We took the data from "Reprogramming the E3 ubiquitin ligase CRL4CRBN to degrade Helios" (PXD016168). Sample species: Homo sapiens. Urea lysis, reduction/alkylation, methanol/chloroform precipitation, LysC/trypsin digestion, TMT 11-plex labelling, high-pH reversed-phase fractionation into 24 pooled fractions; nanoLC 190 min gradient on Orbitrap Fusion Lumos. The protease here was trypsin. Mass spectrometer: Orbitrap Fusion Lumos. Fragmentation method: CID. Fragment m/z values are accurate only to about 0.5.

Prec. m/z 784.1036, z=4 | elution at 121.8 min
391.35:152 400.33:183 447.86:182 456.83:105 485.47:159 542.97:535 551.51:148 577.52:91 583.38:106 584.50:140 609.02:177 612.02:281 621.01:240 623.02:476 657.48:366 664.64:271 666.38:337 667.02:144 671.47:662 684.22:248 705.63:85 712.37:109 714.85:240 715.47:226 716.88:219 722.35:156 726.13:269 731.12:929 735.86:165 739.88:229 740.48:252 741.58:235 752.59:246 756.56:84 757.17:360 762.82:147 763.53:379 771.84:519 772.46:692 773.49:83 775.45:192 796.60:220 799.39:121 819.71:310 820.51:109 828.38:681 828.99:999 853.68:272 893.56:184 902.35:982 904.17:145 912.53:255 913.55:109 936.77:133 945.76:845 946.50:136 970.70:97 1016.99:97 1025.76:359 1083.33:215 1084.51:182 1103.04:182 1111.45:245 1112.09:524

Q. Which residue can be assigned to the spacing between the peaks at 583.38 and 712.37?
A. Taking the difference yields 128.99, in agreement with glutamate (E), residue mass 129.04.

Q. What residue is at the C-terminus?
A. Lysine, i.e. K.

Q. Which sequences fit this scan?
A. [TMT6plex]-HTDESLGDC[Carbamidomethyl]SFLNTC[Carbamidomethyl]FHMDTC[Carbamidomethyl]K[TMT6plex]
Conf.: high

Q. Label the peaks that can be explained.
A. 400.33 -> b(5) 2+; 456.83 -> b(6) 2+; 485.47 -> b(7) 2+; 542.97 -> b(8) 2+; 583.38 -> b(3); 584.50 -> y(7) 2+; 623.02 -> b(9) 2+; 666.38 -> b(10) 2+; 712.37 -> b(4); 739.88 -> b(11) 2+; 771.84 -> y(10) 2+; 796.60 -> b(12) 2+; 799.39 -> b(5); 828.38 -> y(11) 2+; 853.68 -> b(13) 2+; 902.35 -> y(12) 2+; 904.17 -> b(14) 2+; 912.53 -> b(6); 913.55 -> b(6) isotope; 945.76 -> y(13) 2+; 1025.76 -> y(14) 2+; 1083.33 -> y(15) 2+; 1111.45 -> y(16) 2+

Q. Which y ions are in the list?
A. y7, y10, y11, y12, y13, y14, y15 and y16.

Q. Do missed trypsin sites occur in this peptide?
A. None were missed.

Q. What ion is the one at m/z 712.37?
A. m/z 712.37 is labelled b(4), which refers to the first 4 residues (HTDE), charge 1+.